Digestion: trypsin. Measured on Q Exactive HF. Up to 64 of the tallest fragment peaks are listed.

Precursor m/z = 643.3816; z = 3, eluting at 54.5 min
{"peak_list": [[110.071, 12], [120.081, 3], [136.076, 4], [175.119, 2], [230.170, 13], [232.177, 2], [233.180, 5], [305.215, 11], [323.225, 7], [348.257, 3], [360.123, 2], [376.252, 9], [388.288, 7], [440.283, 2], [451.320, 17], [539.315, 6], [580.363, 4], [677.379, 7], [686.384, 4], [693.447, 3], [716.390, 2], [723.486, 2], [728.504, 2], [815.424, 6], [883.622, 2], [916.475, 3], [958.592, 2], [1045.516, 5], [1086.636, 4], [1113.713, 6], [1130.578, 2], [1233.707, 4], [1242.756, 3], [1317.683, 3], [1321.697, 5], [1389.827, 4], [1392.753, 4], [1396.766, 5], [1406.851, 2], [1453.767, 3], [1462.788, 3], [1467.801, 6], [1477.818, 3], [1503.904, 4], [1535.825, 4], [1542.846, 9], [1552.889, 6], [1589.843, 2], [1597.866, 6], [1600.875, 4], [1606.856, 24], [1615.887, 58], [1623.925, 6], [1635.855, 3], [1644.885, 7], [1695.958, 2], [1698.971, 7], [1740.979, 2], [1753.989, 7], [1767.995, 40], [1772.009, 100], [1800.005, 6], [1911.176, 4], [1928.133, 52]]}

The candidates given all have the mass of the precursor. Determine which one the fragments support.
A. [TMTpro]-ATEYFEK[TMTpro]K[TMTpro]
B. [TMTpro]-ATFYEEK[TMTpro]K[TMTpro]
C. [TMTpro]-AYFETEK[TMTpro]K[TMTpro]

C - [TMTpro]-AYFETEK[TMTpro]K[TMTpro]. Matched ions (b and y): 8 for A, 7 for B and 13 for C.

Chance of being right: 99%
Explained peaks: 120.081 [Imm-F]; 136.076 [Imm-Y]; 305.215 [whole tag]; 348.257 [a1]; 376.252 [b1]; 451.320 [y1]; 539.315 [b2]; 686.384 [b3]; 815.424 [b4]; 883.622 [y2]; 916.475 [b5]; 1045.516 [b6]; 1113.713 [y4]; 1242.756 [y5]; 1389.827 [y6]; 1477.818 [b7]; 1552.889 [y7]; 1928.133 [precursor]